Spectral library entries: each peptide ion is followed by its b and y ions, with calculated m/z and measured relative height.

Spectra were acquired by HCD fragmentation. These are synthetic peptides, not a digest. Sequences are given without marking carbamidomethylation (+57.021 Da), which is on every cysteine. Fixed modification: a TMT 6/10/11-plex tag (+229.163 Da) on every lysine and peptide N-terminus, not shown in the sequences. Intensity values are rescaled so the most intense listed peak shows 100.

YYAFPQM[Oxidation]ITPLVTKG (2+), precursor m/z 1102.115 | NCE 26
ion 1576.897: 5 = y12
ion 1429.829: 38 = y11
ion 1360.681: 5 = b9
ion 1259.633: 5 = b8
ion 1204.717: 5 = y9
ion 1064.599: 14 = b14(2+)
ion 1057.682: 5 = y8
ion 999.514: 5 = b6
ion 944.598: 19 = y7
ion 843.550: 32 = y6
ion 788.952: 8 = y12(2+)
ion 774.402: 100 = b4
ion 715.418: 11 = y11(2+)
ion 633.413: 5 = y4
ion 627.334: 35 = b3
ion 556.297: 16 = b2
ion 534.345: 16 = y3
ion 433.297: 5 = y2
ion 393.234: 11 = b1

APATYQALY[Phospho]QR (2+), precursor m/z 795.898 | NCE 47
ion 1290.588: 5 = y10
ion 1122.498: 3 = y8
ion 1021.450: 6 = y7
ion 932.504: 10 = b7
ion 861.467: 17 = b6
ion 733.408: 22 = b5
ion 730.328: 19 = y5
ion 659.291: 10 = y4
ion 597.271: 3 = y9(2+)
ion 570.345: 51 = b4
ion 546.207: 12 = y3
ion 469.297: 22 = b3
ion 398.260: 12 = b2
ion 303.178: 17 = y2
ion 301.207: 100 = b1
ion 175.119: 78 = y1

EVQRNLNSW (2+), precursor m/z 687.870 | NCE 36
ion 1170.643: 3 = b8
ion 1083.611: 14 = b7
ion 1016.527: 70 = y8
ion 969.568: 8 = b6
ion 917.459: 24 = y7
ion 856.484: 8 = b5
ion 789.400: 17 = y6
ion 742.441: 10 = b4
ion 586.340: 100 = b3
ion 585.825: 37 = b8(2+)
ion 542.309: 62 = b7(2+)
ion 485.288: 14 = b6(2+)
ion 458.281: 54 = b2
ion 428.746: 29 = b5(2+)
ion 406.172: 4 = y3
ion 371.724: 37 = b4(2+)
ion 359.213: 67 = b1
ion 292.129: 34 = y2
ion 205.097: 33 = y1

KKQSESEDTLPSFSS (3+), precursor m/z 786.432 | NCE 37
ion 1009.572: 2 = b12(2+)
ion 966.056: 1 = b11(2+)
ion 917.530: 21 = b10(2+)
ion 860.988: 47 = b9(2+)
ion 810.464: 100 = b8(2+)
ion 752.951: 8 = b7(2+)
ion 688.429: 5 = b6(2+)
ion 644.913: 11 = b5(2+)
ion 587.428: 8 = b1
ion 580.392: 3 = b4(2+)
ion 536.876: 3 = b3(2+)
ion 524.235: 9 = y5
ion 472.847: 2 = b2(2+)
ion 340.150: 3 = y3
ion 294.218: 2 = b1(2+)
ion 193.082: 11 = y2
ion 106.050: 3 = y1

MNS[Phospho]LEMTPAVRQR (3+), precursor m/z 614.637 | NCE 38
ion 1015.419: 3 = b6
ion 958.525: 5 = y8
ion 884.379: 23 = b5
ion 827.485: 11 = y7
ion 726.437: 59 = y6
ion 629.384: 23 = y5
ion 600.830: 41 = y10(2+)
ion 558.347: 6 = y4
ion 544.287: 79 = y9(2+)
ion 479.766: 80 = y8(2+)
ion 475.254: 25 = b2
ion 459.279: 3 = y3
ion 414.246: 20 = y7(2+)
ion 363.722: 100 = y6(2+)
ion 361.211: 30 = b1
ion 303.178: 17 = y2
ion 279.677: 4 = y4(2+)
ion 230.143: 5 = y3(2+)
ion 175.119: 66 = y1